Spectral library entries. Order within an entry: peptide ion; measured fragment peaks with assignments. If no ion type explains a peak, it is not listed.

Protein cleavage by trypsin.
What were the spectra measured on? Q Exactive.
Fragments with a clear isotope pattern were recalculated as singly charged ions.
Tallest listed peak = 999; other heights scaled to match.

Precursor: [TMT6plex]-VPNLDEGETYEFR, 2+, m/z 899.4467
120.081(51) imm(F); 136.076(69) imm(Y); 158.092(46) y1-NH3; 175.119(135) y1; 184.108(13) internal-PN-CO; 212.103(90) internal-PN; 230.170(999) whole tag; 237.123(15) internal-TY-CO
265.118(24) internal-TY; 288.119(14) internal-GET; 293.113(15) internal-YE; 301.243(453) a1; 305.161(43) y2-NH3; 322.187(183) y2; 325.187(25) internal-PNL; 329.238(327) b1
440.214(56) internal-PNLD; 451.230(13) y3; 540.334(32) b3; 569.257(15) internal-PNLDE; 614.293(21) y4; 625.424(16) a4; 653.419(23) b4; 715.341(69) y5
768.446(49) b5; 897.488(16) b6; 901.405(94) y7; 1012.435(30) y8-H2O; 1030.447(154) y8; 1083.552(17) b8; 1145.474(43) y9; 1184.599(12) b9
1258.557(30) y10; 1355.576(15) y11-NH3; 1372.602(24) y11; 1452.631(18) y12-NH3; 1469.654(219) y12; 1797.882(34) p
Probability correct: 99%

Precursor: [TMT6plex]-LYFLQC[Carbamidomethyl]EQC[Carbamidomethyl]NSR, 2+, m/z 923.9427
120.081(79) imm(F); 133.043(31) imm(C(cam)); 136.076(80) imm(Y); 158.093(54) y1-NH3; 175.119(184) y1; 230.170(999) whole tag; 272.070(29) internal-C[Carbamidomethyl]E-H2O; 289.096(24) internal-QC[Carbamidomethyl]
290.081(23) internal-C[Carbamidomethyl]E; 311.140(27) internal-YF; 315.260(231) a1; 343.254(327) b1; 376.194(18) y3; 418.139(33) internal-QC[Carbamidomethyl]E; 478.324(68) a2; 506.318(227) b2
536.225(22) y4; 625.391(70) a3; 653.386(199) b3; 664.284(68) y5; 738.474(24) a4; 766.471(100) b4; 894.531(69) b5; 953.355(42) y7
1064.394(26) y8-NH3; 1081.415(48) y8; 1194.497(51) y9; 1341.567(58) y10; 1504.627(89) y11; 1846.878(129) p
Probability correct: 99%

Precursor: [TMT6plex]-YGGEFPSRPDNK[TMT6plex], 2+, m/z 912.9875
230.170(999) whole tag; 365.239(89) a1; 376.276(150) y1; 393.233(103) b1; 450.255(45) b2; 473.292(36) y2-NH3; 490.319(250) y2; 507.276(42) b3
608.324(86) a4; 636.319(202) b4; 702.399(146) y4; 755.393(78) a5; 783.388(146) b5; 903.980(42) p-H2O++; 1025.558(36) y7-NH3; 1042.584(58) y7
1106.549(41) b8-NH3; 1123.574(62) b8; 1189.654(162) y8; 1335.654(416) b10; 1432.741(68) y11; 1824.966(964) p
Probability correct: 99%

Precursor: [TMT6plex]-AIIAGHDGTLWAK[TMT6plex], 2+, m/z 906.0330
230.170(999) whole tag; 273.212(134) a1; 301.207(541) b1; 376.275(276) y1; 386.296(148) a2; 414.291(549) b2; 447.312(202) y2; 499.381(68) a3
527.375(330) b3; 598.412(213) b4; 633.391(208) y3; 655.434(141) b5; 746.475(58) y4; 792.491(33) b6; 1019.571(90) y7; 1047.577(61) b9-H2O
1213.650(55) y9; 1284.686(55) y10; 1811.054(182) p
Probability correct: 99%

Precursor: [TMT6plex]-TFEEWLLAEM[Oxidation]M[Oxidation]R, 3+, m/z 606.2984
120.081(453) imm(F); 159.092(760) imm(W); 175.119(382) y1; 230.170(801) whole tag; 331.218(110) b1; 478.286(108) b2; 534.234(147) y4-CH4SO; 579.334(85) a3
669.270(90) y5; 708.377(248) a4; 718.355(251) b4-H2O; 736.372(999) b4; 894.456(194) a5; 922.451(380) b5
Probability correct: 98%